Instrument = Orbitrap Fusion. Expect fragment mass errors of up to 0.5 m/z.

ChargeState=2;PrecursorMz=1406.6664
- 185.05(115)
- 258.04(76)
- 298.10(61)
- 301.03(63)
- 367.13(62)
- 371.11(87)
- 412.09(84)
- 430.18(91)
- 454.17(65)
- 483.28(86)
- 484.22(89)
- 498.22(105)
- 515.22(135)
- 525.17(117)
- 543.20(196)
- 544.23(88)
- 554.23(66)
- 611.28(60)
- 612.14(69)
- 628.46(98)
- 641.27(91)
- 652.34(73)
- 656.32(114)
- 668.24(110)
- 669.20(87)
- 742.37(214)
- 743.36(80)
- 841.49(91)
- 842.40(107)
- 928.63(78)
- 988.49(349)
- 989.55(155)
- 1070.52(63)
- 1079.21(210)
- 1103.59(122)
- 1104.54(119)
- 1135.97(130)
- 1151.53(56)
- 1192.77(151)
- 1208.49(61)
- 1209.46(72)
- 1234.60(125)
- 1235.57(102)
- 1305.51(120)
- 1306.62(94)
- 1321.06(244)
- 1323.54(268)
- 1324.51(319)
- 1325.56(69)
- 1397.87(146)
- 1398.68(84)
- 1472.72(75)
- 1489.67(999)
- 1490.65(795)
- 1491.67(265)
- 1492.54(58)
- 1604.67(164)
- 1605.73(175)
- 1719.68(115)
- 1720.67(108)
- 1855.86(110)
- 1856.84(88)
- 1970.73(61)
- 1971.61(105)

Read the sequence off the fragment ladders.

The neutral mass of the precursor (m/z 1406.6664, 2+) is 2811.318 Da.

y series (read from the C-terminus; start 19.018, water plus a proton):
y 185.05: +166.03 = an open gap
y 298.10: +113.05 = L/I
y 483.28: +185.18 = maybe A + N, or G + K/Q; order not shown
y 554.23: +70.95 = A
y 641.27: +87.04 = S
y 742.37: +101.10 = T
y 841.49: +99.12 = V
y 988.49: +147.00 = F
y 1103.59: +115.10 = D
y 1234.60: +131.01 = M
y 1489.67: +255.07 = maybe R + V; order not shown
y 1604.67: +115.00 = D
y 1719.68: +115.01 = D
y 1855.86: +136.18 = an open gap
y 1970.73: +114.87 = D
Difference between MH+ and the last y ion: 841.60 = an open gap

The b ladder begins at 1.007 (a proton) and is read from the N-terminus:
b 301.03: +300.02 = maybe H + Y, or N + W; order not shown
b 430.18: +129.15 = E
b 543.20: +113.02 = L/I
b 656.32: +113.12 = L/I
b 842.40: +186.08 = W
b 1208.49: +366.09 = an open gap
b 1323.54: +115.05 = D

What the steps support is [300.02 Da]ELLWD[136.18 Da]DD[255.07 Da]MDFVTSA[185.18 Da]L[166.03 Da]; they leave the rest open. Read L as L or I.

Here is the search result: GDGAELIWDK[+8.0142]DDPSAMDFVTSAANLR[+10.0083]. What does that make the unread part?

300.02 Da is GDGA, whose residues add up to 300.107.
136.18 Da is K[+8.0142], whose residues add up to 136.109.
255.07 Da is PSA, whose residues add up to 255.122.
185.18 Da is AN, whose residues add up to 185.080.
166.03 Da is R[+10.0083], whose residues add up to 166.109.
The peptide's calculated mass is 2811.314 Da.

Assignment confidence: 99%
Fragment matches: 185.05 -> y1 | 298.10 -> y2 | 301.03 -> b4 | 412.09 -> b5-18 | 430.18 -> b5 | 483.28 -> y4 | 515.22 -> a6 | 525.17 -> b6-18 | 543.20 -> b6 | 544.23 -> b6 iso1 | 554.23 -> y5 | 641.27 -> y6 | 656.32 -> b7 | 742.37 -> y7 | 743.36 -> y7 iso1 | 841.49 -> y8 | 842.40 -> b8 | 928.63 -> y17(2+) | 988.49 -> y9 | 989.55 -> y9 iso1 | 1079.21 -> y19(2+) | 1103.59 -> y10 | 1135.97 -> y20(2+) | 1208.49 -> b11 | 1234.60 -> y11 | 1235.57 -> y11 iso1 | 1305.51 -> b12-18 or y12 | 1321.06 -> y24(2+) | 1323.54 -> b12 | 1397.87 -> p-18(2+) | 1472.72 -> y14-17 | 1489.67 -> y14 | 1490.65 -> y14 iso1 | 1604.67 -> y15 | 1605.73 -> y15 iso1 | 1719.68 -> y16 | 1720.67 -> y16 iso1 | 1855.86 -> y17 | 1856.84 -> y17 iso1 | 1970.73 -> y18